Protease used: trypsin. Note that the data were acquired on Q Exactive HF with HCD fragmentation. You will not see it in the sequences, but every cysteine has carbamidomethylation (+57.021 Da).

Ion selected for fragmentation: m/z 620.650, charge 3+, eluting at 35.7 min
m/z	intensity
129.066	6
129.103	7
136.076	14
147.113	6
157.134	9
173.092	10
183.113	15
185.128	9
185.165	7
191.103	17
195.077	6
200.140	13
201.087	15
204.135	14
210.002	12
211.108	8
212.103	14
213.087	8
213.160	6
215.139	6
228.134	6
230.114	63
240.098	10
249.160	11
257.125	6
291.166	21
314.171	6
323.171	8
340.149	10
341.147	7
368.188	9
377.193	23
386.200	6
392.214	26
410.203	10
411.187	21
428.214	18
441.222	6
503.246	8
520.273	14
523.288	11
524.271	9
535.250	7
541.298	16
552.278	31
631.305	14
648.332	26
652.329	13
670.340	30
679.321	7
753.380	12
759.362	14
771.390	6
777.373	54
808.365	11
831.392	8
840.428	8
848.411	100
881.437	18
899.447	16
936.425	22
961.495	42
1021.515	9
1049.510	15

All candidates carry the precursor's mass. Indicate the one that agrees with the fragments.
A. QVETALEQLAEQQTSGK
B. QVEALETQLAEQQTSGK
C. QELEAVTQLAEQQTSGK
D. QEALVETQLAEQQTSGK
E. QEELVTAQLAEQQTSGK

Select B (QVEALETQLAEQQTSGK). Matched fragment ions of the b and y series: 12 for A, 15 for B, 12 for C, 13 for D and 11 for E.

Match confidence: 0.99
Interpreted peaks:
- 129.103: y1-H2O
- 147.113: y1
- 157.134: int(AL-CO)
- 173.092: int(EA-CO)
- 185.128: int(AL)
- 200.140: a2
- 201.087: int(EA)
- 204.135: y2
- 211.108: b2-NH3
- 212.103: int(TQ-H2O)
- 228.134: b2
- 230.114: int(TQ)
- 257.125: int(QQ)
- 291.166: y3
- 314.171: int(EAL)
- 340.149: b3-NH3
- 392.214: y4
- 410.203: b4-H2O
- 411.187: b4-NH3
- 428.214: b4
- 503.246: y5-NH3
- 520.273: y5
- 523.288: b5-H2O
- 524.271: b5-NH3
- 541.298: b5
- 631.305: y6-NH3
- 648.332: y6
- 652.329: b6-H2O
- 670.340: b6
- 753.380: b7-H2O
- 759.362: y7-H2O
- 771.390: b7
- 777.373: y7
- 831.392: y8-NH3
- 848.411: y8
- 881.437: b8-H2O
- 899.447: b8
- 961.495: y9